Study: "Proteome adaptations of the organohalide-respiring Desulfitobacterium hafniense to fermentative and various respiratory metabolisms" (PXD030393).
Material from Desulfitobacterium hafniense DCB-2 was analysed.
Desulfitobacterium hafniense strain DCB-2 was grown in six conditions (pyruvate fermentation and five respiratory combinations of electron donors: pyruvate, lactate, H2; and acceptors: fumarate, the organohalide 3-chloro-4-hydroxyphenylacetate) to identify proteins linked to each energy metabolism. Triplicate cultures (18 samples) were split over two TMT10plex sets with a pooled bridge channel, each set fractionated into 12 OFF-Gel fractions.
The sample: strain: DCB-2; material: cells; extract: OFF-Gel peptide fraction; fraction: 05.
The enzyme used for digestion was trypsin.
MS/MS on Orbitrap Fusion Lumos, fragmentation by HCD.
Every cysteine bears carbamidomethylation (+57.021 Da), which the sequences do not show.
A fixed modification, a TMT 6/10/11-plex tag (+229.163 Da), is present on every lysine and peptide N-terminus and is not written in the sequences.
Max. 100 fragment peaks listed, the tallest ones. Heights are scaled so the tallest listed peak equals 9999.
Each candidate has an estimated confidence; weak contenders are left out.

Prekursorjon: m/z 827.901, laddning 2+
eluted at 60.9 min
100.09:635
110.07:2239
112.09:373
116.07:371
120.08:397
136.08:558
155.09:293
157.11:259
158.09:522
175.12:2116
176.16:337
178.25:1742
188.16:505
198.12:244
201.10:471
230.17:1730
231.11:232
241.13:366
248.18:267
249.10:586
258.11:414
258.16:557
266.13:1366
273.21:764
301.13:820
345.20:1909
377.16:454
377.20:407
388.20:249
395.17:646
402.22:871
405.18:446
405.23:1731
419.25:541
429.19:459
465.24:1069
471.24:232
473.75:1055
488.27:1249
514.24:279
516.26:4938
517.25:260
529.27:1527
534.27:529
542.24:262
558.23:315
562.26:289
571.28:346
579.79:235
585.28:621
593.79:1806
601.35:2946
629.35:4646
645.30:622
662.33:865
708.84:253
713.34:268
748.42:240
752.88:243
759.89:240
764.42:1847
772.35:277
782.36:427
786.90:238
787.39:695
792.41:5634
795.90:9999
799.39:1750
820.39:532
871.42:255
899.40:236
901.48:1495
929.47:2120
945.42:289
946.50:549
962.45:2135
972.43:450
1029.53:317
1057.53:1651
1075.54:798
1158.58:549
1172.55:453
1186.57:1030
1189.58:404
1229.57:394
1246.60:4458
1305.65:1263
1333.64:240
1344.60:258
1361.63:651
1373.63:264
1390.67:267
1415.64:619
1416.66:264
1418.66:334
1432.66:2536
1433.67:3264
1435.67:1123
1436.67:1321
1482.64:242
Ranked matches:
#1 DGNIYHQEFM[Oxidation]R (near certain, 99%)
Formula: C69[13C]4H108N19[15N]O22S | Monoisotopic mass: 1653.7772 Da | Bond coverage: 10 of 10 | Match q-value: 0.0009 | Taxon: Desulfitobacterium hafniense | Measured neutral mass: 1653.787 Da
What each peak is:
y1+	175.12
b1+	345.20
b2+	402.22
b3+	516.26
b4+	629.35
b5+	792.41
b6+	929.47
b6++	465.24
b7+	1057.53
b7++	529.27
b8+	1186.57
b8++	593.79
b9+	1333.64
y1-H2O+	157.11
y1-NH3+	158.09
y2-CH4SO+	258.16
y3-CH4SO+	405.23
y4-CH4SO+	534.27
y5-CH4SO+	662.33
y6-CH4SO+	799.39
y7-CH4SO+	962.45
y8-CH4SO+	1075.54
y9-CH4SO+	1189.58
y10-CH4SO+	1246.60
b8-NH3++	585.28
a3+	488.27
a4+	601.35
a5+	764.42
a6+	901.48
a7+	1029.53
a8+	1158.58
a9+	1305.65
precursor-CH4SO++	795.90
internal HQE-H2O	377.16
internal HQE	395.17
internal QEF	405.18
internal YHQ	429.19
internal HQEF	542.24
internal YHQE	558.23
Imm-H	110.07
Imm-R-NH3	112.09
Imm-F	120.08
Imm-Y	136.08
cleaved tag	230.17